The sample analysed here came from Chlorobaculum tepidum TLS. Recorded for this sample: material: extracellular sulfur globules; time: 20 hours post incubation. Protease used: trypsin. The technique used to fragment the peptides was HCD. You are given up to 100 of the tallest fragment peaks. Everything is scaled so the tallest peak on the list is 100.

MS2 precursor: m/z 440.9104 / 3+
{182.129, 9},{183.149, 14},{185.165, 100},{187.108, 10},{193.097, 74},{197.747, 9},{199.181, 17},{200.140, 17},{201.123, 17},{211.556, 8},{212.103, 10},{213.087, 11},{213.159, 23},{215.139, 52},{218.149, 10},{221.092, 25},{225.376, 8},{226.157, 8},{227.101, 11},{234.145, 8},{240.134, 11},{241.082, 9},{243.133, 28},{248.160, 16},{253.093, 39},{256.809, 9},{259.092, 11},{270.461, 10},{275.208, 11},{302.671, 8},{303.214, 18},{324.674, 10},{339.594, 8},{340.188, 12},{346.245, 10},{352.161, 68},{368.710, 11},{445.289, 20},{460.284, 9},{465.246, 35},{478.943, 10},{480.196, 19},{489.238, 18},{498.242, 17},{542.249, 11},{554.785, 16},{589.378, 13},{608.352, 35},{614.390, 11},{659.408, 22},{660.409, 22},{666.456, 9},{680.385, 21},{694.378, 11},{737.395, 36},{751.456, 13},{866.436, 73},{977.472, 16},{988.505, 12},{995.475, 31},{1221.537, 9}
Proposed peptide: VILEEEYAAKR
Posterior probability: 99%
Modifications: none | Chemical formula: C59H97N15O19 | Error: +0.6 ppm | Matched intensity: 33% | Bonds covered: 7 of 10 | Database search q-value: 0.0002 | Protein: 30S ribosomal protein S1 (rpsA, Q8KFN4) | Location: 163-173 | Order taken from the database: V1-I2, K10-R11
Annotated peaks: a2 185.165, y7 866.436, y6 737.395, y5 608.352, y8 995.475, b2 213.159, y4 445.289, y8-H2O²⁺ 489.238, y2 303.214, y8²⁺ 498.242, y8-H2O 977.472, y9²⁺ 554.785